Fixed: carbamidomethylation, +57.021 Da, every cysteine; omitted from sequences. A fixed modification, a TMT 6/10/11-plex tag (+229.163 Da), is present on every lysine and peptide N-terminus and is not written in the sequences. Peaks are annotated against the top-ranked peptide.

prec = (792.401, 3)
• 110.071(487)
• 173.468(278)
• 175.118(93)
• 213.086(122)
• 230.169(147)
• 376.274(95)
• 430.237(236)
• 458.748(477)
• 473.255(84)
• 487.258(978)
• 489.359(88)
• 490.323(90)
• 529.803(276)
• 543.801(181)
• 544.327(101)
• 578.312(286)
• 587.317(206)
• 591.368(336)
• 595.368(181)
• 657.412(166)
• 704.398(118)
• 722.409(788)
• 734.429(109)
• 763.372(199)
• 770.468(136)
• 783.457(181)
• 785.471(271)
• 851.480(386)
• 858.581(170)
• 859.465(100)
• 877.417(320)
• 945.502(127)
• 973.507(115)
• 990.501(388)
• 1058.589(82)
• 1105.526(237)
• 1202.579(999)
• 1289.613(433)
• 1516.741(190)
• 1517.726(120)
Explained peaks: 110.071 imm H, 175.118 y1+, 213.086 int(PD), 230.169 whole tag, 430.237 b5++, 458.748 b6++, 487.258 b7++, 490.323 b2+, 543.801 b8++, 578.312 b9-H2O++, 587.317 b9++, 591.368 b3+, 704.398 b4-H2O+, 722.409 b4+, 763.372 y6+, 859.465 b5+, 877.417 y7+, 973.507 b7+, 990.501 y8+, 1105.526 y9+, 1202.579 y10+, 1289.613 y11+, 1516.741 y14+
Plausible peptides:
  IFTMHGGLSPDLNSMEQIR: 0.99
Modified residues: only the fixed ones
Formula: C100[13C]4H168N27[15N]O31S2
Bond coverage: 13 of 18
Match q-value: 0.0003
Taxon: Chaetomium thermophilum
Observed mass: 2374.181 Da
Order not shown by the fragments: I1-F2, S14-I18

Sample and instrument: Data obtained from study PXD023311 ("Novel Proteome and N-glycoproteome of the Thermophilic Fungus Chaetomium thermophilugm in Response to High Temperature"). Sampled organism(s): Thermochaetoides thermophila. Enzymatic digestion was performed using trypsin. Spectra were recorded on Q Exactive Plus using HCD fragmentation.